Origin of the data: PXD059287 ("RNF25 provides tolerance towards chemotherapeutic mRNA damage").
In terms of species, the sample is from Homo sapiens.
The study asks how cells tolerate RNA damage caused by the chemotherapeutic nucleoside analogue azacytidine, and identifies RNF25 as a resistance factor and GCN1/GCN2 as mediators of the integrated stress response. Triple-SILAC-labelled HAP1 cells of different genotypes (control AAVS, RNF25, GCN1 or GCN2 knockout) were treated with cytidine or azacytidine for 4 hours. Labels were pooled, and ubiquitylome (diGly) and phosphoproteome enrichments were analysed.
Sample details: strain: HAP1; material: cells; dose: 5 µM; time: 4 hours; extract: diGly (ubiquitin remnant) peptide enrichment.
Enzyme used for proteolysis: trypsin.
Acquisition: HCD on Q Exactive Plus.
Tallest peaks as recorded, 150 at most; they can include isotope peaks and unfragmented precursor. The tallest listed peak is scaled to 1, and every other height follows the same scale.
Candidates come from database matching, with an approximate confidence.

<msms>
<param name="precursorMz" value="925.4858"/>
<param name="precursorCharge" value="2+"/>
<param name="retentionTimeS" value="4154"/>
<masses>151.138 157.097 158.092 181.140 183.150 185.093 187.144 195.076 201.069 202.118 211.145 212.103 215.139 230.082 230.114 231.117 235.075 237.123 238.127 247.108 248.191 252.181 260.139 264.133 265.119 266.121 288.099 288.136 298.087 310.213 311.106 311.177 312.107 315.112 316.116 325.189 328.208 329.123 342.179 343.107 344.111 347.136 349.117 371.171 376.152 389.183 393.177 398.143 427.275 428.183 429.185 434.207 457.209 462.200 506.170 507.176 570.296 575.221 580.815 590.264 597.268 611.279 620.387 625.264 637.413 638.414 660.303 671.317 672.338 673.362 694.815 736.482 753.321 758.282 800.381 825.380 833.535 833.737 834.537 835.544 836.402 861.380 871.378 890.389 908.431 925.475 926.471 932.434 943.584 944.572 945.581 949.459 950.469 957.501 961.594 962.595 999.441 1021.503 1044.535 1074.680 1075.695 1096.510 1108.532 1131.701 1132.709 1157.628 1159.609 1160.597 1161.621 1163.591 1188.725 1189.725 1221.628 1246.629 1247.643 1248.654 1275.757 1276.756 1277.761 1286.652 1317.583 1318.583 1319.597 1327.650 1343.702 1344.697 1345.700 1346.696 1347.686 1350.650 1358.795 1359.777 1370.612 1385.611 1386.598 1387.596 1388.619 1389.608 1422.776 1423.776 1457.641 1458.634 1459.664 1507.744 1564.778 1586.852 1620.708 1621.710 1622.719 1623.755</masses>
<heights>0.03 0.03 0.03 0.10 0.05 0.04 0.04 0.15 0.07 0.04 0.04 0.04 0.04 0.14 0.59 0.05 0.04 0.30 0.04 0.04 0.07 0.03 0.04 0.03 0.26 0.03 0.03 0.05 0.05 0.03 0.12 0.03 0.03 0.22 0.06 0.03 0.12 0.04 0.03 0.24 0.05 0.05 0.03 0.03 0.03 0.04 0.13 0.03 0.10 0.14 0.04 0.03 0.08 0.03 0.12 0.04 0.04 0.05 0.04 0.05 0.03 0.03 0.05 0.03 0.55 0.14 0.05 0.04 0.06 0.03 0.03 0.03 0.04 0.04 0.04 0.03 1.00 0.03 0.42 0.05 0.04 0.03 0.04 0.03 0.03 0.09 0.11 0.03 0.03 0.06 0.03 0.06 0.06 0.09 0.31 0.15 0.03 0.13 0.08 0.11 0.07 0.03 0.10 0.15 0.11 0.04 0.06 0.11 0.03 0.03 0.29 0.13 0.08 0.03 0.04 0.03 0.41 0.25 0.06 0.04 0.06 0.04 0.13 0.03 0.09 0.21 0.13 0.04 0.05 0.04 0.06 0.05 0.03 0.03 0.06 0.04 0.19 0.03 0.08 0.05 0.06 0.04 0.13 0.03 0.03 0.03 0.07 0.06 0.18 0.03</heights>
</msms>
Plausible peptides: {"TYYM(ox)SGGLQPVPIVFR(+6)": "very high"}
Theoretical neutral mass: 1848.9540 Da | Protein match: Pyruvate dehydrogenase E1 component subunit beta, mitochondrial (PDHB, P11177) | Residues the ladder does not order: T1-Y2, P12-I13
Matched peaks: 181.140 = y1; 328.208 = y2; 427.275 = y3; 637.413 = y5; 736.482 = y6; 833.535 = y7; 961.594 = y8; 1074.680 = y9; 1131.701 = y10; 1188.725 = y11; 1275.757 = y12; 1422.776 = y13; 265.119 = b2; 428.183 = b3; 575.221 = b4; 311.177 = y2-NH3; 620.387 = y5-NH3; 944.572 = y8-NH3; 1358.795 = y13-CH4SO; 247.108 = b2-H2O; 758.282 = b7-H2O; 825.380 = b8-CH4SO; 237.123 = a2; 183.150 = internal PI-CO; 211.145 = internal PI; 235.075 = internal M(ox)S; 310.213 = internal VPI; 311.106 = internal YM(ox); 325.189 = internal QPV; 349.117 = internal M(ox)SGG; 238.127 = a2 isotope; 266.121 = b2 isotope; 312.107 = internal YM(ox) isotope; 429.185 = b3 isotope; 638.414 = y5 isotope; 834.537 = y7 isotope; 835.544 = y7 2nd isotope; 945.581 = y8-NH3 isotope; 962.595 = y8 isotope; 1132.709 = y10 isotope; 1189.725 = y11 isotope; 1276.756 = y12 isotope; 1277.761 = y12 2nd isotope; 1423.776 = y13 isotope